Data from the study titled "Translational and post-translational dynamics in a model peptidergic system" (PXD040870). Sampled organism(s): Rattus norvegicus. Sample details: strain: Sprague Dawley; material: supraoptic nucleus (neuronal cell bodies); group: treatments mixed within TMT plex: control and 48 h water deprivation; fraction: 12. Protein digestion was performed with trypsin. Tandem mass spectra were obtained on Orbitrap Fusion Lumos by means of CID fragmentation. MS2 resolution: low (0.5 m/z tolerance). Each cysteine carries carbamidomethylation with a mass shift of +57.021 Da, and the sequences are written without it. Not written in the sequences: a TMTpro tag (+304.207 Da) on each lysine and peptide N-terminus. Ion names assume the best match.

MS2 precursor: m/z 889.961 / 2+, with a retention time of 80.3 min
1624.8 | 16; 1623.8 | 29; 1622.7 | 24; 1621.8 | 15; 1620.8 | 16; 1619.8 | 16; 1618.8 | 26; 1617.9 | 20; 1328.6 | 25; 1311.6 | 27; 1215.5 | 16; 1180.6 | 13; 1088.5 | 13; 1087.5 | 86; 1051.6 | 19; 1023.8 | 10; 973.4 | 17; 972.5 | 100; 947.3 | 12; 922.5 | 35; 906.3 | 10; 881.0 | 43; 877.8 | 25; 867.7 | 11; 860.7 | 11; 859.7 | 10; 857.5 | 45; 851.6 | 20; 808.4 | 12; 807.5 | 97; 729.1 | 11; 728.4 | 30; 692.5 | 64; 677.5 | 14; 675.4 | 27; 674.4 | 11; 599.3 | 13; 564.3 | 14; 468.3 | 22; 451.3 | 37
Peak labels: 451.3 is y1, 468.3 is b1, 564.3 is y2, 599.3 is b2, 674.4 is y3-H2O, 675.4 is y3-NH3, 692.5 is y3, 728.4 is b3, 807.5 is y4, 808.4 is y4 M+1, 857.5 is b4, 881.0 is precursor-H2O(2+), 922.5 is y5, 972.5 is b5, 973.4 is b5 M+1, 1051.6 is y6, 1087.5 is b6, 1088.5 is b6 M+1, 1180.6 is y7, 1215.5 is b7, 1311.6 is y8, 1328.6 is b8
Rank 1: YMEEN[+0.9840]DQLK
Match confidence: 0.99
Modifications: deamidation on N5
Theoretical neutral mass: 1777.9053 Da
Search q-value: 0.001
From protein: B-cell receptor-associated protein (Bcap31, A0A0G2JXK2)
Protein's organism: Rattus norvegicus